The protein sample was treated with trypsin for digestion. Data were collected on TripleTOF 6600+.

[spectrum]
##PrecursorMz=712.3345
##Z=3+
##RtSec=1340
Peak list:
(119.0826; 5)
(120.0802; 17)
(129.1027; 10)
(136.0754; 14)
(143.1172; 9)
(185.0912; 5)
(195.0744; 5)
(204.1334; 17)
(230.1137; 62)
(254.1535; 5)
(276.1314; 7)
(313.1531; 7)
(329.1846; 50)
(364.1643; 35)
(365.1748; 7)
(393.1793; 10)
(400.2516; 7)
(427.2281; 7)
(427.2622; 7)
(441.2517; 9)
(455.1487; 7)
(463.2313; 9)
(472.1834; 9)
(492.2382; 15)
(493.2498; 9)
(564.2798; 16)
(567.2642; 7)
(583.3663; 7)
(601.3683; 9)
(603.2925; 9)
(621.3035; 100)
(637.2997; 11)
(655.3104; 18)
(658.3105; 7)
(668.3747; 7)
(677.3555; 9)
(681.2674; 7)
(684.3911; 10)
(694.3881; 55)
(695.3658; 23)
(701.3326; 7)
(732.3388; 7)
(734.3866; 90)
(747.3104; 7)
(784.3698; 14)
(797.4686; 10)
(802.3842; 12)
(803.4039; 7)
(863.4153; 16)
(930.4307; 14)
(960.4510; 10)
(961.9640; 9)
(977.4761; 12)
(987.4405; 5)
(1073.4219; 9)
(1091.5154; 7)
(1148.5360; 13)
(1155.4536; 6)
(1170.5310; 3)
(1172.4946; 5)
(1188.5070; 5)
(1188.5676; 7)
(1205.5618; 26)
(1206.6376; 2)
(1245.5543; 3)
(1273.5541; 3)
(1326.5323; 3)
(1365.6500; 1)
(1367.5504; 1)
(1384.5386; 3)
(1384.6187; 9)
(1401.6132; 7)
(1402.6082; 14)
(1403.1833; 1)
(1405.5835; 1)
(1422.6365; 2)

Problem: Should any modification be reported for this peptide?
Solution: Yes, as follows: carbamidomethylation on C17.

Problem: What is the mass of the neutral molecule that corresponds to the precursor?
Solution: Neutral mass = 3 × (m/z − 1.00728) = 2133.982 Da.

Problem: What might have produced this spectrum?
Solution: TQVYYFQGGNNELGTVC[+57.0215]GK
Estimated probability: 99%
Competing matches: n/a

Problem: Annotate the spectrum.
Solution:
120.0802,immonium F
129.1027,y1-H2O
136.0754,immonium Y
204.1334,y2
230.1137,b2
329.1846,b3
364.1643,y3
463.2313,y4
492.2382,b4
564.2798,y5
603.2925,y12++
621.3035,y6
637.2997,b5-H2O
655.3104,b5
658.3105,y13-H2O++
732.3388,y14-NH3++
734.3866,y7
784.3698,b6-H2O
802.3842,b6
863.4153,y8
930.4307,b7
960.4510,y9-NH3
977.4761,y9
987.4405,b8
1091.5154,y10
1148.5360,y11
1205.5618,y12
1401.6132,b12

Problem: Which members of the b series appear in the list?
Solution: b2, b3, b4, b5, b6, b7, b8 and b12.

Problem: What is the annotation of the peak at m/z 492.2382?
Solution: Peak m/z 492.2382 -> b4: the first 4 residues (TQVY), charge 1+.

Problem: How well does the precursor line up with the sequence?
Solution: Calculated m/z: 712.3336; error: +1.3 ppm.

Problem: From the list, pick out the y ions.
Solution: y2, y3, y4, y5, y6, y7, y8, y9, y10, y11 and y12.